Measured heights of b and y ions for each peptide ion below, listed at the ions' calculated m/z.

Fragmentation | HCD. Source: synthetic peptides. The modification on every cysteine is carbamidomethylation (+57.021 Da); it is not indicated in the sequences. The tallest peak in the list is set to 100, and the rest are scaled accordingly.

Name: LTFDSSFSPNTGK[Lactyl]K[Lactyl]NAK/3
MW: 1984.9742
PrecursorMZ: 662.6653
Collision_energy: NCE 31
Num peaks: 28
147.113 100 y1
215.139 48 b2
218.150 16 y2
266.658 1 y4(2+)
332.193 40 y3
366.716 4 y5(2+)
395.227 17 y6(2+)
445.751 21 y7(2+)
477.234 16 b4
502.772 2 y8(2+)
532.309 37 y4
551.299 49 y9(2+)
564.266 12 b5
594.815 13 y10(2+)
651.298 1 b6
732.425 18 y5
789.446 39 y6
798.367 11 b7
885.399 7 b8
890.494 34 y7
982.452 1 b9
1004.537 15 y8
1101.590 47 y9
1188.622 8 y10
1197.542 2 b11
1254.564 1 b12
1335.690 3 y11
1624.781 2 y14

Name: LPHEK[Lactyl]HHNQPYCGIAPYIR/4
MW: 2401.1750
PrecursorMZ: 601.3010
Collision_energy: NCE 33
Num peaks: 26
175.119 17 y1
211.144 3 b2
274.663 29 y4(2+)
288.203 5 y2
310.182 4 y5(2+)
348.203 1 b3
398.532 5 b9(3+)
430.883 1 b10(3+)
451.266 15 y3
476.243 6 b7(2+)
477.246 2 b4
533.265 6 b8(2+)
548.319 100 y4
557.588 1 b13(3+)
597.294 56 b9(2+)
619.356 56 y5
645.821 7 b10(2+)
677.362 1 b5
727.352 13 b11(2+)
732.440 5 y6
789.462 14 y7
814.421 3 b6
835.878 7 b13(2+)
951.480 3 b7
1065.522 2 b8
1193.581 10 b9

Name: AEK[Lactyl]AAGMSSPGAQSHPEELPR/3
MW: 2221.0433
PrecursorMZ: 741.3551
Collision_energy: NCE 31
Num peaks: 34
175.119 50 y1
201.087 18 b2
272.172 47 y2
322.174 3 y5(2+)
385.256 16 y3
401.203 83 b3
439.230 4 y7(2+)
472.240 24 b4
514.298 14 y4
530.242 4 b11(2+)
543.277 14 b5
546.775 5 y9(2+)
582.294 14 y10(2+)
600.299 5 b6
610.805 9 y11(2+)
643.341 5 y5
659.331 100 y12(2+)
702.847 28 y13(2+)
731.339 2 b7
740.394 76 y6
746.363 31 y14(2+)
811.883 14 y15(2+)
840.394 51 y16(2+)
875.912 37 y17(2+)
877.453 15 y7
911.431 40 y18(2+)
964.485 27 y8
1011.489 2 y19(2+)
1092.543 11 y9
1163.580 7 y10
1220.602 4 y11
1317.655 18 y12
1404.687 8 y13
1491.719 5 y14

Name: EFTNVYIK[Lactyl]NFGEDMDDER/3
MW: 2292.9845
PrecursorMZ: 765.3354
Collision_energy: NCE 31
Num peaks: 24
175.119 38 y1
277.118 15 b2
304.162 63 y2
333.132 1 y5(2+)
419.188 15 y3
492.209 14 b4
534.215 16 y4
534.274 3 b8(2+)
557.211 5 y9(2+)
591.277 43 b5
665.256 31 y5
714.291 7 y11(2+)
754.341 15 b6
780.283 47 y6
815.375 1 b13(2+)
867.425 9 b7
909.325 22 y7
966.347 100 y8
1067.541 3 b8
1113.415 30 y9
1181.584 1 b9
1227.458 25 y10
1427.574 6 y11
1540.658 1 y12

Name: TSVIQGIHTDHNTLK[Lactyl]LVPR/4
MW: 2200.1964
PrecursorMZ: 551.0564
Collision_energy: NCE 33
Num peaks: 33
175.119 43 y1
186.124 1 y3(2+)
189.087 53 b2
272.172 52 y2
288.155 11 b3
300.196 5 y7(3+)
338.210 16 y8(3+)
342.724 7 y5(2+)
371.240 35 y3
399.266 6 y6(2+)
401.239 2 b4
484.324 79 y4
575.341 6 y9(2+)
600.995 5 y15(3+)
638.690 21 y16(3+)
652.323 6 b12(2+)
671.713 7 y17(3+)
683.378 12 y11(2+)
684.440 100 y5
751.907 54 y12(2+)
797.524 44 y6
808.449 11 y13(2+)
836.462 3 b8
836.960 74 y14(2+)
898.572 25 y7
900.989 23 y15(2+)
957.531 45 y16(2+)
1012.615 22 y8
1149.674 18 y9
1189.596 3 b11
1264.701 13 y10
1365.749 13 y11
1502.807 2 y12

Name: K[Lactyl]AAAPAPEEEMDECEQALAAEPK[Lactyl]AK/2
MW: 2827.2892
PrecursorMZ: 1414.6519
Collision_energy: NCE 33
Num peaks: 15
147.113 3 y1
218.150 4 y2
272.160 20 b2
343.198 100 b3
414.235 22 b4
418.266 9 y3
511.287 9 b5
515.319 95 y4
582.325 8 b6
644.361 10 y5
715.398 20 y6
786.436 23 y7
899.520 9 y8
970.557 7 y9
1098.615 4 y10

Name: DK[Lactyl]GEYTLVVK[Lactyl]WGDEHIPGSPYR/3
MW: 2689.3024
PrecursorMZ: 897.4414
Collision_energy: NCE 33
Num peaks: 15
175.119 31 y1
316.150 29 b2
373.172 39 b3
435.235 6 y3
502.214 12 b4
676.341 100 y6
789.425 59 y7
807.389 6 y13(2+)
856.923 6 y14(2+)
926.484 11 y8
1055.527 10 y9
1170.554 10 y10
1227.575 25 y11
1413.655 28 y12
1613.771 15 y13